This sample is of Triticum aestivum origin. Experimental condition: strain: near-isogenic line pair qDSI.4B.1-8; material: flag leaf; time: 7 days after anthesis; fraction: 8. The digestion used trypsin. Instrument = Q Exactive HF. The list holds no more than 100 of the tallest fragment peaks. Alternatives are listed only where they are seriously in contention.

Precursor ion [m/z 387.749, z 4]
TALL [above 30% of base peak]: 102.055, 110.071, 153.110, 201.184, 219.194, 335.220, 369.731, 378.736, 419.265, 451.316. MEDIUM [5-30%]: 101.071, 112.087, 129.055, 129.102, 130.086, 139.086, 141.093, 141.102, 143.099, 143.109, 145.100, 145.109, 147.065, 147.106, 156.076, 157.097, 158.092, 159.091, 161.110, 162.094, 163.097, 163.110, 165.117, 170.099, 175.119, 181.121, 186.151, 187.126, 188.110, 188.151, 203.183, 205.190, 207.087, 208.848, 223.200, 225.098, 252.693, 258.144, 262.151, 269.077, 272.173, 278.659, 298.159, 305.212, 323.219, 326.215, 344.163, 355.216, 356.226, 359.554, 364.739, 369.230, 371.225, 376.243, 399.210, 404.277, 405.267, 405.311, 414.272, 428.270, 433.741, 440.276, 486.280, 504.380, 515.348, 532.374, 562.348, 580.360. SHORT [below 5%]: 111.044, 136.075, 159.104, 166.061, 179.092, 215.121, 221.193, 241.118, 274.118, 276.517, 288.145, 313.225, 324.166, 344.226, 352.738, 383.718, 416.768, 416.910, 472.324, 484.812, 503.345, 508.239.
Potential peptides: {"(+304.21)-KVHSVIEK(+304.21)": "55%", "K(+304.21)VHSVIEK(+304.21)": "20%"}
The doubt is over which residue is modified.
Peak assignments for the first candidate:
451.32 → y1
580.36 → y2
440.28 → y5++
532.37 → b2
335.22 → b3++
378.74 → b4++
428.27 → b5++
484.81 → b6++
562.35 → y2-H2O
515.35 → b2-NH3
326.22 → b3-H2O++
369.73 → b4-H2O++
419.27 → b5-H2O++
405.31 → a1
504.38 → a2
324.17 → internal VHS
102.06 → imm(E)
110.07 → imm(H)
305.21 → intact tag